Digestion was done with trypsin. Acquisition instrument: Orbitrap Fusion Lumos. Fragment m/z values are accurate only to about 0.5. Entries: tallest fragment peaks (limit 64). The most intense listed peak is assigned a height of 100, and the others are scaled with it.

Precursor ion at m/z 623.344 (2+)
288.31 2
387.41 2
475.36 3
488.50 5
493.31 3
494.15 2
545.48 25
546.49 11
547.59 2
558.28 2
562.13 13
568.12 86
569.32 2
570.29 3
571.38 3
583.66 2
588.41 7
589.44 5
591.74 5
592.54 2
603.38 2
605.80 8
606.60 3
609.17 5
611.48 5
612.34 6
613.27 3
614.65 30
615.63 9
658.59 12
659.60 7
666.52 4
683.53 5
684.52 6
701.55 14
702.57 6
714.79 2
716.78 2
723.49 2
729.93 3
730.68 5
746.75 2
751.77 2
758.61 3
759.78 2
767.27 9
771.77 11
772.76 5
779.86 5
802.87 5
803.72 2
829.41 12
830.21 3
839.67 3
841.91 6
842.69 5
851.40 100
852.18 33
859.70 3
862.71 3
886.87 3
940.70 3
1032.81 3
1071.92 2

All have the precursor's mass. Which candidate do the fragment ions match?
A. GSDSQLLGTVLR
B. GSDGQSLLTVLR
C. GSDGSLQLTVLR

A
How many b and y ions does each candidate match? 13 for A, 8 for B and 9 for C.

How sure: 99%
Peak annotations: y2 (288.31), y3 (387.41), b5 (475.36), y4 (488.50), y5 (545.48), y5 M+1 (546.49), b6-17 (571.38), b6 (588.41), precursor-18^2+ (614.65), y6 (658.59), b7-18 (683.53), b7-17 (684.52), b7 (701.55), b7 M+1 (702.57), b8 (758.61), y7 (771.77), y7 M+1 (772.76), b9 (859.70), b10-18 (940.70)